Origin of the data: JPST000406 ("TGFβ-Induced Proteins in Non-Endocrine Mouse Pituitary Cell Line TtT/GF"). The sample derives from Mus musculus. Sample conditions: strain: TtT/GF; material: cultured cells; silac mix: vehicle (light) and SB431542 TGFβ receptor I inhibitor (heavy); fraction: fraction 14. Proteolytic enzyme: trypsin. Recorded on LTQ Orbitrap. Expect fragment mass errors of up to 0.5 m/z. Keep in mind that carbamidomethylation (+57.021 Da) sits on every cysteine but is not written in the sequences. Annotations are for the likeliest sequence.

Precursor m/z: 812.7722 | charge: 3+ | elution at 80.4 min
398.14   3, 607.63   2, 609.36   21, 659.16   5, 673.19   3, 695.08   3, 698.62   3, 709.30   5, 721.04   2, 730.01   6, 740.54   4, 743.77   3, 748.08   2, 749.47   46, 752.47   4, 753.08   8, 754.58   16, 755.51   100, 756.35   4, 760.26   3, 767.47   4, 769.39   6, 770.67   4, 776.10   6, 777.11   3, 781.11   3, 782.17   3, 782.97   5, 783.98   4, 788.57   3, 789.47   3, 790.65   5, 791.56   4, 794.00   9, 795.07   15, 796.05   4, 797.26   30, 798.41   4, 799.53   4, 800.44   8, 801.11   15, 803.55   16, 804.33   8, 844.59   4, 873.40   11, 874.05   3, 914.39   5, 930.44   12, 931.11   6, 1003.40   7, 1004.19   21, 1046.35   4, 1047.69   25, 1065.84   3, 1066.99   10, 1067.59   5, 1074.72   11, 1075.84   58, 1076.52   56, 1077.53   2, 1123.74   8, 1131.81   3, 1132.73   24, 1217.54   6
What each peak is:
* 755.51 = y7
* 1217.54 = y11
* 609.36 = y11++
* 753.08 = y14++
* 873.40 = y17++
* 930.44 = y18++
* 1004.19 = y19++
* 1047.69 = y20++
* 1075.84 = y21++
* 1132.73 = y22++
* 1066.99 = y21-H2O++
* 1123.74 = y22-H2O++
* 756.35 = y7 isotope
Interpretation: TAIGSFNGALSTVPVHEMGTTVIK[+6.0201] (confident)
Elemental formula: C101[13C]6H176N28O34S
Calculated monoisotopic mass: 2435.2826 Da
Error: +5.0 ppm